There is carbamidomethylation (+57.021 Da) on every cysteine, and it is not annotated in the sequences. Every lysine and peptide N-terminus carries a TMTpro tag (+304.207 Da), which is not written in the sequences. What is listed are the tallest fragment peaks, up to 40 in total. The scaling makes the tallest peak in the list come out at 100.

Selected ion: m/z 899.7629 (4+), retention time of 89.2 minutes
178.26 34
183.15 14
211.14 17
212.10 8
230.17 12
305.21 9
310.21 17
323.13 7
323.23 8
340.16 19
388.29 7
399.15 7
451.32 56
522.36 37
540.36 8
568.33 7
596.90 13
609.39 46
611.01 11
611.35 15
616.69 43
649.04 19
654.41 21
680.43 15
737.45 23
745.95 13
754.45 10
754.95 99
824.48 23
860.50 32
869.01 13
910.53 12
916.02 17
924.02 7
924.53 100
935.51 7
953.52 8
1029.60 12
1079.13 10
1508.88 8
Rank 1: TKQLIDSNPNQPLVILEMESGASAK
Probability correct: 99%
Modified residues: only the fixed ones; Calculated monoisotopic mass: 3595.0113 Da; Precursor mass error: +3.1 ppm; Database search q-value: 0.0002; Order not fixed by the main ion series: T1-L4, S7-N8, P9-N10, P12-L13, I15-M18
Fragment annotation: y1 451.32, y2 522.36, y3 609.39, y4 680.43, y5 737.45, y6 824.48, y7 953.52, b4^2+ 540.36, b5^2+ 596.90, b6^2+ 654.41, b8^2+ 754.95, b10^2+ 860.50, b11^2+ 924.53, b13^2+ 1029.60, b14^2+ 1079.13, y7-H2O 935.51, b8-H2O^2+ 745.95, b11-NH3^2+ 916.02, int(PL-CO) 183.15, int(PL) 211.14, int(NP) 212.10, int(PLV) 310.21, int(PNQ) 340.16, intact tag 305.21

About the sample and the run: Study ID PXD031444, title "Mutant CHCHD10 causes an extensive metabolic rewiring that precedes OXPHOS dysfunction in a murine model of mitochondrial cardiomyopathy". The sample under study is from Mus musculus. Conditions of this sample: material: heart. Enzyme used for proteolysis: trypsin. The measurements used Orbitrap Fusion Lumos as the mass spectrometer and HCD for fragmentation.